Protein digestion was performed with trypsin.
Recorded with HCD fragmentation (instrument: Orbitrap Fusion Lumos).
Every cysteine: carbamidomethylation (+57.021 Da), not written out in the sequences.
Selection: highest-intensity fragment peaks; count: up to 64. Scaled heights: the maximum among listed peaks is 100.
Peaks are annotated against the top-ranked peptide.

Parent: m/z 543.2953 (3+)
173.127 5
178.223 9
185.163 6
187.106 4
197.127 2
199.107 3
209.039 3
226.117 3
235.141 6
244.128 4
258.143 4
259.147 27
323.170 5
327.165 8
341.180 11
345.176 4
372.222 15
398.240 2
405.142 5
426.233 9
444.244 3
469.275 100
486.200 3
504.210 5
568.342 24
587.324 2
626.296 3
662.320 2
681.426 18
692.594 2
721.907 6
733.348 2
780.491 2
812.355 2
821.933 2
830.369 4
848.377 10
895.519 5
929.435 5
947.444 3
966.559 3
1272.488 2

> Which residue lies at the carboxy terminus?
Lysine, K.

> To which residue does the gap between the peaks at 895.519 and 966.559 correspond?
A difference of 71.040 is observed; it matches alanine (A), residue mass 71.037.

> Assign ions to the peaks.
{"y3 +PQK": 372.222, "y4 +P": 469.275, "y4 2+": 235.141, "y5 +V": 568.342, "y6 +L": 681.426, "y7 +V": 780.491, "y8 +D": 895.519, "y9 +A": 966.559, "b3 +SGV": 244.128, "b4 +T": 345.176, "b5 +V": 444.244, "b7 +SM": 662.320, "b8 +A": 733.348, "b9 +D": 848.377, "b10 +V": 947.444, "y2-NH3": 258.143, "b3-H2O": 226.117, "b4-H2O": 327.165, "b5-H2O": 426.233, "b9-H2O": 830.369, "b10-H2O": 929.435, "int. VS": 187.106, "int. VP": 197.127, "int. PPQ": 323.170, "int. SMAD": 405.142}

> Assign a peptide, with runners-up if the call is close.
SGVTVSMADVLVPPQK
Conf.: 0.99

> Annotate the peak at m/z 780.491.
The peak at m/z 780.491 is y7: the last 7 residues (VLVPPQK), charge 1+.

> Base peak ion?
What appears at m/z 469.275 is y4, namely the last 4 residues (PPQK), charge 1+.

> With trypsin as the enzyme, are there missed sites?
No missed sites.